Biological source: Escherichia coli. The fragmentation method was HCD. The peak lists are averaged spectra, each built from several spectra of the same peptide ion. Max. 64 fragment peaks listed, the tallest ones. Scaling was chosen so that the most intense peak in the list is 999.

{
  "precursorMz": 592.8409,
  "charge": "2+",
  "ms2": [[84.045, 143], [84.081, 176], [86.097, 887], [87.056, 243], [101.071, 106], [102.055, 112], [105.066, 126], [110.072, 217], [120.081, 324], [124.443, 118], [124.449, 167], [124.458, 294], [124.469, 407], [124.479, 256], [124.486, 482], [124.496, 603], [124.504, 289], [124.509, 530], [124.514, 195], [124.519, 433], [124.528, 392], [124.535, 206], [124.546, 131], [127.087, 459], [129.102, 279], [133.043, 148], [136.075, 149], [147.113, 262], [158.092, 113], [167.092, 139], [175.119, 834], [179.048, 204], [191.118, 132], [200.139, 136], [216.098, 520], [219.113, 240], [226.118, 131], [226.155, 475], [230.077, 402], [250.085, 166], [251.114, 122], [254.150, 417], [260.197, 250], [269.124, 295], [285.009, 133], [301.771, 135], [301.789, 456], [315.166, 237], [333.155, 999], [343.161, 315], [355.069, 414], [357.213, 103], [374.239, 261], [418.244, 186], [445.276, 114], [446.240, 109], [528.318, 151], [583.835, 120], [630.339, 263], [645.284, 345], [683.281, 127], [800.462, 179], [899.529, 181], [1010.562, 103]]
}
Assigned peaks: 175.12 y1, 800.46 y7, 899.53 y8, 528.32 y9++, 1010.56 b9, 158.09 y1-NH3, 269.12 b2-NH3, 102.06 a1, 583.84 precursor-H2O++, 84.05 imm(E-H2O), 86.10 imm(L/I), 101.07 imm(Q)
Candidate: ERVAQIIAER (90%)
Molecular formula: C50H89N17O16 | Share of listed intensity explained: 18% | Bond coverage: 4 of 9 | Organism: Escherichia coli | Order taken from the database: A4-E9